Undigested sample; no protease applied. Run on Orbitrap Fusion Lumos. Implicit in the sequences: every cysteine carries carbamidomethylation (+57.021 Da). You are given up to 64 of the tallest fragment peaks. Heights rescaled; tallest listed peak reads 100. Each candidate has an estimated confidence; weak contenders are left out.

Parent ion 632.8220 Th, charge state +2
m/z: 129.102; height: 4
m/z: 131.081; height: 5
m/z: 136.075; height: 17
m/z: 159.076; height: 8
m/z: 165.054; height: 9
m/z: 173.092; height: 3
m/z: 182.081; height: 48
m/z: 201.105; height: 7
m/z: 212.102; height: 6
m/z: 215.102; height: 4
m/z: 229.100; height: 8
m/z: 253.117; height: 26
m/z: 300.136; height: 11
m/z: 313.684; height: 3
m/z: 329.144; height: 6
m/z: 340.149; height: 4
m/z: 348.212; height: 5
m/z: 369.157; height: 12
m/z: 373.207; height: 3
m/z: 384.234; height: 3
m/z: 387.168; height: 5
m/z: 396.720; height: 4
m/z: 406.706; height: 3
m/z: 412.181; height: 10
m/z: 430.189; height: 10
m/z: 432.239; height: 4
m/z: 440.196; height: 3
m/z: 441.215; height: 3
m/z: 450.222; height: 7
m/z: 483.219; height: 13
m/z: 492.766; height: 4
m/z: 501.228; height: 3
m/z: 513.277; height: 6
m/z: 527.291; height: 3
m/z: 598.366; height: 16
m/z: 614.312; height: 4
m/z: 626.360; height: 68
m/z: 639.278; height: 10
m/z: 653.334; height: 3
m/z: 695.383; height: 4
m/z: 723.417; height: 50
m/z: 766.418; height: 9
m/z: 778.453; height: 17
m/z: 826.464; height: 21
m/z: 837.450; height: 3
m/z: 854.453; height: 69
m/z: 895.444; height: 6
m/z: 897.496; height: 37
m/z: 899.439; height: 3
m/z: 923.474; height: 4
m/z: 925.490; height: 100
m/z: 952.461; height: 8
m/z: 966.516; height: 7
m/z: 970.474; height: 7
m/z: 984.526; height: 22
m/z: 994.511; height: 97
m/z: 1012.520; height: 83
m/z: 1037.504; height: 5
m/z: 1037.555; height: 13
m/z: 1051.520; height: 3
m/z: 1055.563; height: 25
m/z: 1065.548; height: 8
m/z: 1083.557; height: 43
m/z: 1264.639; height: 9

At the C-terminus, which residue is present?
That is tyrosine (Y).

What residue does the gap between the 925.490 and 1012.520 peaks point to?
Spacing 87.030 -> serine (S), residue mass 87.032.

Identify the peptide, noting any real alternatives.
VQRELPMASAY 0.99

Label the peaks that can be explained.
internal-AS-CO (131.081) | imm Y (136.075) | internal-AS (159.076) | y1 (182.081) | internal-PM-CO (201.105) | internal-PM (229.100) | y2 (253.117) | internal-PMA (300.136) | b5++ (313.684) | y3 (340.149) | b3 (384.234) | internal-PMAS (387.168) | b4 (513.277) | internal-QREL (527.291) | a5 (598.366) | b5 (626.360) | y6 (639.278) | b6 (723.417) | b7 (854.453) | a8 (897.496) | b8 (925.490) | a9 (984.526) | b9-H2O (994.511) | b9 (1012.520) | y9 (1037.504) | a10 (1055.563) | b10-H2O (1065.548) | b10 (1083.557) | precursor (1264.639)

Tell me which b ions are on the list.
b3, b4, b5, b6, b7, b8, b9 and b10.

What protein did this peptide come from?
Baculoviral IAP repeat-containing protein 1 (NAIP, Q13075, Homo sapiens), residues 259 to 269.